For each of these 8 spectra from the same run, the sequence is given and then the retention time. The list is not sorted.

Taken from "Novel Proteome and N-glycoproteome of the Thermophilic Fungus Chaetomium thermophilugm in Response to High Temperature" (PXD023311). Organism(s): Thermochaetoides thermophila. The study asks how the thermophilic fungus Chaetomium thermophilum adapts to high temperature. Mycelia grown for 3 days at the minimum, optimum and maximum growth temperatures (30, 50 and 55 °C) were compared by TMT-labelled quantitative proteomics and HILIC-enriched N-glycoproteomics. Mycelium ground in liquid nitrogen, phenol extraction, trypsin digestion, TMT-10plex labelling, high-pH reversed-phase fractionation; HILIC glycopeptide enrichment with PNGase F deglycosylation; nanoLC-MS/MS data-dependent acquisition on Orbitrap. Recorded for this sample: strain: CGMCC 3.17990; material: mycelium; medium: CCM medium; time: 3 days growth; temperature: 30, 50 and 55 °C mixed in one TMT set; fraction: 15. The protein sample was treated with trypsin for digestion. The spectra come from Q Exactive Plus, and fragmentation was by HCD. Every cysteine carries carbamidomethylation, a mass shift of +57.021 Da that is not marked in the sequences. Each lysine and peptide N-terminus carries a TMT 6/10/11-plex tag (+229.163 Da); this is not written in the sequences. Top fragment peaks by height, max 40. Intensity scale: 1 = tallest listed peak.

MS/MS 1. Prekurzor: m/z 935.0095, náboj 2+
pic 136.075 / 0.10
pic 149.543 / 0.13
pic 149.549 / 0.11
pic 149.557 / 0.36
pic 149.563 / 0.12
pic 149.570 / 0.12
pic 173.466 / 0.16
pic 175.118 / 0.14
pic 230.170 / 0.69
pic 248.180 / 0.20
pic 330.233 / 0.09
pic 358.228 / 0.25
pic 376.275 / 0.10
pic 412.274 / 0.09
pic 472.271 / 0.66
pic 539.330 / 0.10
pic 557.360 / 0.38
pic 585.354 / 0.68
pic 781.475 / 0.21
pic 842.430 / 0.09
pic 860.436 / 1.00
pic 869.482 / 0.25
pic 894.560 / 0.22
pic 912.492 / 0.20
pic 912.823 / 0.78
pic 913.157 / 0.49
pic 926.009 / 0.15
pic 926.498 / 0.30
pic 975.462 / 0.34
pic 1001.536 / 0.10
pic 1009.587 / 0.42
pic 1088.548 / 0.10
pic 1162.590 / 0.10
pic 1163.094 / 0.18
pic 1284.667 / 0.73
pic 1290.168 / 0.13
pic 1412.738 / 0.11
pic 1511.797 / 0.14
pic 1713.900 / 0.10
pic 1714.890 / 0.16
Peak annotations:
y(1) +R 175.118
y(7) 860.436
y(8) +D 975.462
y(9) +I 1088.548
y(11) +PV 1284.667
y(13) +NL 1511.797
b(1) +Q 358.228
b(2) +N 472.271
b(3) +L 585.354
b(5) +PV 781.475
b(6) +I 894.560
b(7) +D 1009.587
y(7)-H2O 842.430
a(1) 330.233
a(3) 557.360
parent-H2O++ 926.009
parent-NH3++ 926.498
tag ion 230.170
Rank 1: QNLPVIDQSNLWGR
Confidence: high
RT: 27.0 min

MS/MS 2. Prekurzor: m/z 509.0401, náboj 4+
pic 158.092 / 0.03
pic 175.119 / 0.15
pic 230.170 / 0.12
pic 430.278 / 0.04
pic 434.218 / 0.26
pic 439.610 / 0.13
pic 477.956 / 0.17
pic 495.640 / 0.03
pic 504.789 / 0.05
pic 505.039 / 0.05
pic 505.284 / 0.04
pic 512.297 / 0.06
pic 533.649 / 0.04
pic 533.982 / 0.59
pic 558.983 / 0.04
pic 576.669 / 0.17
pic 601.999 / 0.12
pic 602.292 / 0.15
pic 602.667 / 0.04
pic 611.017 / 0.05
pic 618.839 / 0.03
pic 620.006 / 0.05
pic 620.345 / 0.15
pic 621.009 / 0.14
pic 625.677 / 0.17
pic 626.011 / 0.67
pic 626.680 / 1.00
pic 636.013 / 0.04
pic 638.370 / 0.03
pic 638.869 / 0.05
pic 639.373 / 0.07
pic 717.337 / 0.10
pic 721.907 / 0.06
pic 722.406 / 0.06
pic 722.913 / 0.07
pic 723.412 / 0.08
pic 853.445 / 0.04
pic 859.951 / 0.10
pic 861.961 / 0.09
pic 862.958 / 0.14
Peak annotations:
y(1) +R 175.119
y(3) +QM 434.218
y(6) +PAD 717.337
y(8)+++ +KK 477.956
y(10)+++ +QD 558.983
b(5)+++ 439.610
b(7)+++ +PA 495.640
b(8)+++ +D 533.982
b(9)+++ +Q 576.669
b(10)+++ +M 620.345
y(1)-NH3 158.092
parent-NH3++++ 504.789
tag ion 230.170
parent-NH3++++ isotope 505.039
Rank 1: EQDKKPADQMR
Confidence: high
RT: 8.6 min

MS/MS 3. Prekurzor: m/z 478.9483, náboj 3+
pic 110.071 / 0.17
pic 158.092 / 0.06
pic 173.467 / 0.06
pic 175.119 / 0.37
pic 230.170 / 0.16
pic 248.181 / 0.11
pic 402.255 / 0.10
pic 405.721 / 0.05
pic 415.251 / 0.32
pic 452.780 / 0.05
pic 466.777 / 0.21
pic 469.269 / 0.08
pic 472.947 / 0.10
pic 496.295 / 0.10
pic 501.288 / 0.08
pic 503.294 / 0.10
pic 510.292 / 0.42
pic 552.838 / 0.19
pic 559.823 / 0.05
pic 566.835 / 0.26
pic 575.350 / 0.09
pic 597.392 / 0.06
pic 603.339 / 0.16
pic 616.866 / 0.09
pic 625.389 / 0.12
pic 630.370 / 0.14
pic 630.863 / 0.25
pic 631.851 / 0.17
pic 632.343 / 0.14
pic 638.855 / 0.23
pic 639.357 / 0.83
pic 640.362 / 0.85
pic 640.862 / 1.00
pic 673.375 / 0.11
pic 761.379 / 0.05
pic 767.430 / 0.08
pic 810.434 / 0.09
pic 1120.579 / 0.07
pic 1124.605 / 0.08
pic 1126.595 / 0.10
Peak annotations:
y(1) +R 175.119
y(4) +SLQ 503.294
y(5) +E 632.343
y(6) +E 761.379
y(7)++ +K 559.823
b(3)++ +SKE 402.255
b(4)++ +E 466.777
b(5)++ +S 510.292
b(6)++ +L 566.835
b(7)++ +Q 630.863
y(1)-NH3 158.092
b(5)-H2O++ 501.288
parent-H2O+++ 472.947
tag ion 230.170
Rank 1: SKEESLQR
Confidence: high
RT: 8.4 min

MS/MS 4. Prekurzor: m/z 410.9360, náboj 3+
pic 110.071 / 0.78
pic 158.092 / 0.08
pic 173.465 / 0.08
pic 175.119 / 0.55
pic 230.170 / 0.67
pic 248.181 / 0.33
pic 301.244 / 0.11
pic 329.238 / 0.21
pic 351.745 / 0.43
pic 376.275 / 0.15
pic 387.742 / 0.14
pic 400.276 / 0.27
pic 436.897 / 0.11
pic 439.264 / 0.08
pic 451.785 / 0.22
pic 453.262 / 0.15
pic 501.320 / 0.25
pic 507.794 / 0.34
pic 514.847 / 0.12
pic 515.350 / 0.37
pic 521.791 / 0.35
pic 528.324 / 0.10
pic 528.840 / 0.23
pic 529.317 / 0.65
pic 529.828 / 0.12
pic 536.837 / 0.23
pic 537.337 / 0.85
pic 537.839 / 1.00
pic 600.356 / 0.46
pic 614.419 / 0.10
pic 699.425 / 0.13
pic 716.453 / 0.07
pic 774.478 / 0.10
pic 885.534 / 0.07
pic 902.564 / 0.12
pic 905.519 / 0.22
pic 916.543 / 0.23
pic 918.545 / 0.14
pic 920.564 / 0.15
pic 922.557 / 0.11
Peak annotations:
y(1) +R 175.119
y(4)++ +AVK 351.745
y(6) +AE 902.564
y(6)++ 451.785
b(1) +V 329.238
b(2) +A 400.276
b(3) +E 529.317
b(4) +A 600.356
b(5) +V 699.425
b(6)++ +K 528.840
y(1)-NH3 158.092
y(2)-NH3 515.350
y(3)-NH3 614.419
y(6)-NH3 885.534
a(1) 301.244
a(3) 501.320
tag ion 230.170
Rank 1: VAEAVKR
Confidence: high
RT: 10.0 min

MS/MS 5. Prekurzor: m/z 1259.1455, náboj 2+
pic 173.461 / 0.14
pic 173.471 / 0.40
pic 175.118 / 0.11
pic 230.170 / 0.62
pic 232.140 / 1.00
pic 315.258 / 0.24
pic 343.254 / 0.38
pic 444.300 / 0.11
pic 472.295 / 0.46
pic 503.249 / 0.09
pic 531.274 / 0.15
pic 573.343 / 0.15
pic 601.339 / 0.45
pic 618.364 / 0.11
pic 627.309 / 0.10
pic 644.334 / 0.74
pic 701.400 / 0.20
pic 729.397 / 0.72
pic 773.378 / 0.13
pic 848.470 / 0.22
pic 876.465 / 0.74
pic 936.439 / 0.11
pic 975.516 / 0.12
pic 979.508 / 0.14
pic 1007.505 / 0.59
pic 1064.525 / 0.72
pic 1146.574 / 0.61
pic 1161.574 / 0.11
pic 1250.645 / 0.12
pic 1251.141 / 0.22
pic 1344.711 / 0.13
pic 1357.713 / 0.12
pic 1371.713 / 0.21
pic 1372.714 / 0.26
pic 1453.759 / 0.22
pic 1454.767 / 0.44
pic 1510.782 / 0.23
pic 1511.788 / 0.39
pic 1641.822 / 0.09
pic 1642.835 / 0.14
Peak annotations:
y(1) +R 175.118
y(2) +G 232.140
y(6) 644.334
y(7) +E 773.378
y(8) +Y 936.439
y(10) +PL 1146.574
y(13) +PPI 1453.759
y(14) +G 1510.782
y(15) +M 1641.822
b(1) +I 343.254
b(2) +E 472.295
b(3) +E 601.339
b(4) +Q 729.397
b(5) +F 876.465
b(6) +M 1007.505
b(7) +G 1064.525
b(8) +P 1161.574
b(10) +PI 1371.713
y(6)-NH3 627.309
a(1) 315.258
a(2) 444.300
a(3) 573.343
a(4) 701.400
a(5) 848.470
a(6) 979.508
int(PLYE) 503.249
tag ion 230.170
b(10) isotope 1372.714
y(14) isotope 1511.788
y(15) isotope 1642.835
Rank 1: IEEQFMGPPIPLYEPISDGR
Confidence: high
RT: 33.2 min

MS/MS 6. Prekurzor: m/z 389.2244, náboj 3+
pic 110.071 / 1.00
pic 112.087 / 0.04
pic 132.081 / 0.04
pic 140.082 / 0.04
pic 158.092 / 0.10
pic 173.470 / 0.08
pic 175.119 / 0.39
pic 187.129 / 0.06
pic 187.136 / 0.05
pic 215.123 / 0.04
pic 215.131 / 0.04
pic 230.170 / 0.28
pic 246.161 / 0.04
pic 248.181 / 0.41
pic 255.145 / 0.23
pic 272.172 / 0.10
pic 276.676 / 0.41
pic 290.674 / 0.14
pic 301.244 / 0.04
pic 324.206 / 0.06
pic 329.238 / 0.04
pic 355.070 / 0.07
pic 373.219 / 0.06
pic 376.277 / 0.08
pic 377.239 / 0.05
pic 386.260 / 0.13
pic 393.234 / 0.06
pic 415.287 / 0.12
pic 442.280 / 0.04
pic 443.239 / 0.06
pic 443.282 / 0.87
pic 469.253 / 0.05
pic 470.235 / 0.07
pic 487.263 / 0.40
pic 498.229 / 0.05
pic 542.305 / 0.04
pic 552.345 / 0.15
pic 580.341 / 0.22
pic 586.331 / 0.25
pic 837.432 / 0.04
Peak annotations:
y(1) +R 175.119
y(2) +P 272.172
y(3) +T 373.219
y(4) +N 487.263
y(5) +V 586.331
y(8) +GGH 837.432
b(1) +V 329.238
b(2) +G 386.260
b(3) +G 443.282
b(4) +H 580.341
b(4)++ 290.674
y(1)-NH3 158.092
y(2)-NH3 255.145
y(4)-H2O 469.253
y(4)-NH3 470.235
a(1) 301.244
a(3) 415.287
a(4) 552.345
Imm-H 110.071
Imm-R-NH3 112.087
tag ion 230.170
Rank 1: VGGHVNTPR
Confidence: high
RT: 7.4 min

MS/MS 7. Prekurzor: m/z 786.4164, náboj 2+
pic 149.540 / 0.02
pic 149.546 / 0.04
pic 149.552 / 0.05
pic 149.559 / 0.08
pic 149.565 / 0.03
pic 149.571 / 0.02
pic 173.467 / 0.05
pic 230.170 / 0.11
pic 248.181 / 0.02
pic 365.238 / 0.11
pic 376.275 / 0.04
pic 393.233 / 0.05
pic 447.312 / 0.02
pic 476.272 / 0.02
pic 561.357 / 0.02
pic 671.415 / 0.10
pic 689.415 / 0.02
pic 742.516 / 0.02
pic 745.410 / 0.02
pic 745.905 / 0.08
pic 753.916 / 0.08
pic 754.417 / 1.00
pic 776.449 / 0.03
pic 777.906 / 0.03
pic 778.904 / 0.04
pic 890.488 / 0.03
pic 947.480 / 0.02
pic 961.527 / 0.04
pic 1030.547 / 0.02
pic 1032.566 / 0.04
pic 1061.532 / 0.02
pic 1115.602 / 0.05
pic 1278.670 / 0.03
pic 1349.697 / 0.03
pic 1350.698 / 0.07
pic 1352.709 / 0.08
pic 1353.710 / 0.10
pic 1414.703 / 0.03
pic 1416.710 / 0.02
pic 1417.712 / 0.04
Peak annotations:
y(1) +K 376.275
y(2) +A 447.312
y(3) +N 561.357
y(4) +Q 689.415
y(5) +S 776.449
y(6) +N 890.488
y(7) +A 961.527
y(8) +A 1032.566
b(1) +Y 393.233
y(9)-CH4SO 1115.602
b(2)-CH4SO 476.272
b(7)-CH4SO 947.480
a(1) 365.238
parent-CH4SO++ 754.417
parent-NH3++ 777.906
tag ion 230.170
Rank 1: YM[Oxidation]AANSQNAK
Confidence: high
RT: 9.9 min

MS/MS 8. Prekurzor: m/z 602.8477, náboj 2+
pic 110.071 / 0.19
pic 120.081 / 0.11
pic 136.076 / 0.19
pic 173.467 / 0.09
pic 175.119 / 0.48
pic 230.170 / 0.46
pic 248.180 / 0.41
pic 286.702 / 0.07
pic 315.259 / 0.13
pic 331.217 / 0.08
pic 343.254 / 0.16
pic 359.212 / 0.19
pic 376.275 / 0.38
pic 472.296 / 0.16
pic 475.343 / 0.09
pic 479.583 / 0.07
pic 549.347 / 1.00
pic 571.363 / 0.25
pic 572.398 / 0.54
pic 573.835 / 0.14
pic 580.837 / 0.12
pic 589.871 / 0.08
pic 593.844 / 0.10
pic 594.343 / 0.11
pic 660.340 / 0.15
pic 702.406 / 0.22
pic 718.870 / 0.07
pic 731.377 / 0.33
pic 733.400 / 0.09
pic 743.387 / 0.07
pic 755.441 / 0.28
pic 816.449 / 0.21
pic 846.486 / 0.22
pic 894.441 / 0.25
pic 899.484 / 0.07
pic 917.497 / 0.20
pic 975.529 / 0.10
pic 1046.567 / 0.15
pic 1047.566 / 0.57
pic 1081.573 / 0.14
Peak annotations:
y(1) +R 175.119
y(6) 733.400
y(7) +L 846.486
b(1) +E 359.212
b(2) +L 472.296
b(3) +V 571.363
b(4) +M 702.406
b(5) +N 816.449
b(6) +T 917.497
b(6)-H2O 899.484
a(1) 331.217
parent-H2O++ 593.844
tag ion 230.170
parent-H2O++ isotope 594.343
Rank 1: ELVMNTLR
Confidence: high
RT: 21.2 min